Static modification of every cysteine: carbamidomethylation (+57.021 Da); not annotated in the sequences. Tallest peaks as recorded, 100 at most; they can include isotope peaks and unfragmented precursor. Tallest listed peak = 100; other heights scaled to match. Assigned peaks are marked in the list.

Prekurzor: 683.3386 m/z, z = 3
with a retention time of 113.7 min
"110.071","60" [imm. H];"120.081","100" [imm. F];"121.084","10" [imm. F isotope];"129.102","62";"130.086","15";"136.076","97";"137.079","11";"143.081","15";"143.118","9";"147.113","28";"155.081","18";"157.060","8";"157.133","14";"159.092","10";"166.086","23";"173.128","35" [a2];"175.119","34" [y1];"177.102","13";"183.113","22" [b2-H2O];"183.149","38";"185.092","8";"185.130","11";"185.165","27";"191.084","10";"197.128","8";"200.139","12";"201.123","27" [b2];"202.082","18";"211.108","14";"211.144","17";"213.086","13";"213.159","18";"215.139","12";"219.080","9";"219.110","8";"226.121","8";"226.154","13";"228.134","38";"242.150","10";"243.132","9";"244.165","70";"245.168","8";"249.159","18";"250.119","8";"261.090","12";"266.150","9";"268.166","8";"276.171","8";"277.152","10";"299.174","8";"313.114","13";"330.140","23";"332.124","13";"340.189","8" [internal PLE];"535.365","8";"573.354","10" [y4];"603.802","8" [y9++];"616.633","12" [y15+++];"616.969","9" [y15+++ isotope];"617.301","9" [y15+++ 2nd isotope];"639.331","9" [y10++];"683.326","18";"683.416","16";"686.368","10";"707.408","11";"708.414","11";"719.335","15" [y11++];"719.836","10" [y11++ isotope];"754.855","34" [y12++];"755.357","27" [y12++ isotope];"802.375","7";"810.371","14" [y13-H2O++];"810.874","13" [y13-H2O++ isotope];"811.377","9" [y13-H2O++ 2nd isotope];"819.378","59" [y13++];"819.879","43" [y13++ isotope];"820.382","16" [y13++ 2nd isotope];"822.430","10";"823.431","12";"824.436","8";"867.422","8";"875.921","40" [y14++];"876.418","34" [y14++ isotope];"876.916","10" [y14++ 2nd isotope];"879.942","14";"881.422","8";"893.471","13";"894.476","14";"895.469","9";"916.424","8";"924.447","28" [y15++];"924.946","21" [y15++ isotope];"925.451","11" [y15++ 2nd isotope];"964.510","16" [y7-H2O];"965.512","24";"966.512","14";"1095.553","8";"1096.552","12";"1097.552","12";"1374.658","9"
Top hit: LSPLEACAHSFFDELRR
Certainty: 0.99
Theoretical neutral mass: 2046.9945 Da
Backbone bonds with an ion: 9 of 16
Protein match: Glycogen synthase kinase-3 alpha (Gsk3a, Q2NL51)
Position in protein: 393-409
Stretches of unproven order: L1-S2, H9-D13, E14-R16
Probable second peptide in the scan: LNMEAINYMAADGDFKIK/3 at m/z 682.00, with 147.113 y1, 228.134 b2, 707.408 y6, 822.430 y7, 893.471 y8, 1095.553 y10

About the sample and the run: The specimen is from Mus musculus. The protease here was trypsin. Peptides were fragmented with HCD and the spectra were recorded on Orbitrap Exploris 480.